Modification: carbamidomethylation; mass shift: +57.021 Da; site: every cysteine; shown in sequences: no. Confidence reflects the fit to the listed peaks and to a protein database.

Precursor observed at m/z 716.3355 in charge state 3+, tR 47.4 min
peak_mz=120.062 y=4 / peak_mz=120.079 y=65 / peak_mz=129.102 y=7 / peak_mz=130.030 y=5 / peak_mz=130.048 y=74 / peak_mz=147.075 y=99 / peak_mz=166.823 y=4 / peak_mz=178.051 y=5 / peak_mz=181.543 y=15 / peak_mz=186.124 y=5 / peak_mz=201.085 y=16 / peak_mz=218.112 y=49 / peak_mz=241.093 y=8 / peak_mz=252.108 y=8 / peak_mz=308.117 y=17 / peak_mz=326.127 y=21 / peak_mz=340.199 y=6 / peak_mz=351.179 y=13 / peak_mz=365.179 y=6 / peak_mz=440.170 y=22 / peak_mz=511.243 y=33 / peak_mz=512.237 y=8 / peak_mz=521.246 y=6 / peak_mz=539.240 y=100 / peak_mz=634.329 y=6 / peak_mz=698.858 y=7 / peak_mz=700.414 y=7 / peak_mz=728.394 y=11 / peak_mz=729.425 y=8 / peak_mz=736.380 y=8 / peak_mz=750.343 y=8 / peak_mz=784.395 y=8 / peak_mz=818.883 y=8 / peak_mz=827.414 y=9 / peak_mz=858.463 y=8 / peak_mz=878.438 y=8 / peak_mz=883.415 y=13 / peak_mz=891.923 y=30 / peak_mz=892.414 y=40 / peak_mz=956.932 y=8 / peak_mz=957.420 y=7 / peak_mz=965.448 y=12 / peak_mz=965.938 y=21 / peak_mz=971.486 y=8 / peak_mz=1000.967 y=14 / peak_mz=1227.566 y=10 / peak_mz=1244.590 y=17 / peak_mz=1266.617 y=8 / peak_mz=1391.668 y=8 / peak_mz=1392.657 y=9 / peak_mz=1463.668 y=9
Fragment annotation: imm(F) at 120.079, y1-17 at 130.048, y1 at 147.075, int GK at 186.124, y2-17 at 201.085, y2 at 218.112, int HGG at 252.108, b3-18 at 308.117, b3 at 326.127, int PGGK at 340.199, int HGGV at 351.179, y3 at 365.179, b5 at 440.170, a6 at 511.243, b6 at 539.240, b9 at 750.343, b17-17^2+ at 818.883, b10 at 878.438, b18-17^2+ at 883.415, b18^2+ at 891.923, b19-17^2+ at 956.932, b19^2+ at 965.448, b20^2+ at 1000.967, b13 at 1266.617
Candidate: GMHGGVPGGKQFIENGSEFAQ
How sure: 0.90
Calculated mass: 2145.9902 Da | Matched intensity: 71% | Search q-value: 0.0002 | Source protein: Extracellular glycoprotein lacritin (LACRT, Q9GZZ8) | Measured neutral mass: 2145.985 Da | Residues whose order the peaks leave open: G1-H3, P7-G9, Q11-I13, E14-E18

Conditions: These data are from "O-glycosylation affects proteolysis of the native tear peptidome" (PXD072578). Taxon: Homo sapiens. Sample details: material: tear fluid; extract: endogenous peptides (10 kDa filtrate). Digestion: none; peptides measured without protease treatment. Instrument: Orbitrap Eclipse (fragmentation by HCD).